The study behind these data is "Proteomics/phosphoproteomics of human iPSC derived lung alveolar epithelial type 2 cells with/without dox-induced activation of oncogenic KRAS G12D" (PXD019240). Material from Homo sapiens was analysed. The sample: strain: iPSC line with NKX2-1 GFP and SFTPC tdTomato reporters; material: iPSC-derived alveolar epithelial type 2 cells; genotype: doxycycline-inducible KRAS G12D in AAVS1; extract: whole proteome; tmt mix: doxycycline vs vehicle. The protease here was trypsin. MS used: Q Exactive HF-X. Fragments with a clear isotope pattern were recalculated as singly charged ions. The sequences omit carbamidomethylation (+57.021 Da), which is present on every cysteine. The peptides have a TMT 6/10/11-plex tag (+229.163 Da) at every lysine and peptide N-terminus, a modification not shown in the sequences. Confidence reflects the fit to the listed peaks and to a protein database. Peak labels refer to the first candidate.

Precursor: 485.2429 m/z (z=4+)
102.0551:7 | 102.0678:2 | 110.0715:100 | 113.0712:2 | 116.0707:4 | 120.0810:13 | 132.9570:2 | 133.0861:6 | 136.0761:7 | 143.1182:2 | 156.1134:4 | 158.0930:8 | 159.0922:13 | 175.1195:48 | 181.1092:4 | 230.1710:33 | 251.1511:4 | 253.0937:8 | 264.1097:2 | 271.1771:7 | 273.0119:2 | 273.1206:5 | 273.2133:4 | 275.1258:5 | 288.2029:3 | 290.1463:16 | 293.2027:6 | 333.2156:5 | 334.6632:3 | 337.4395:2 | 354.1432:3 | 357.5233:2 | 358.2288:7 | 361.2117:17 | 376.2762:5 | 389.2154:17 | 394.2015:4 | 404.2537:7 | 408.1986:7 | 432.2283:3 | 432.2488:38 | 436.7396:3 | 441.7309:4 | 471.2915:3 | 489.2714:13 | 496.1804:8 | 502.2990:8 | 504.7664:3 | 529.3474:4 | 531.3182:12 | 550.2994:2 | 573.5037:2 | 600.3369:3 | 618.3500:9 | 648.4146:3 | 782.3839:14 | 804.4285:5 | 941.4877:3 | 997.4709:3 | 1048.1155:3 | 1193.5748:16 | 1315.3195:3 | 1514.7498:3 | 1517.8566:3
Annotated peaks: 175.1195 y1; 290.1463 y2; 389.2154 y3; 502.2990 y4; 997.4709 y8; 361.2117 b1; 432.2488 b2; 531.3182 b3; 618.3500 b4; 804.4285 b5; 941.4877 b6; 1193.5748 b8; 158.0930 y1-NH3; 273.1206 y2-NH3; 600.3369 b4-H2O; 333.2156 a1; 404.2537 a2; 253.0937 internal HD; 275.1258 internal HH; 496.1804 internal HDEN; 102.0551 Imm-E; 110.0715 Imm-H; 159.0922 Imm-W; 230.1710 cleaved tag
Top candidate: MAVSWHHDENLVDR, 0.99
Modified residues: only the fixed ones; Monoisotopic mass: 1936.9417 Da; Matched intensity: 69%; Protein match: Alpha-ketoglutarate-dependent dioxygenase FTO (FTO, Q9C0B1); Protein's organism: Homo sapiens; Observed mass: 1936.942 Da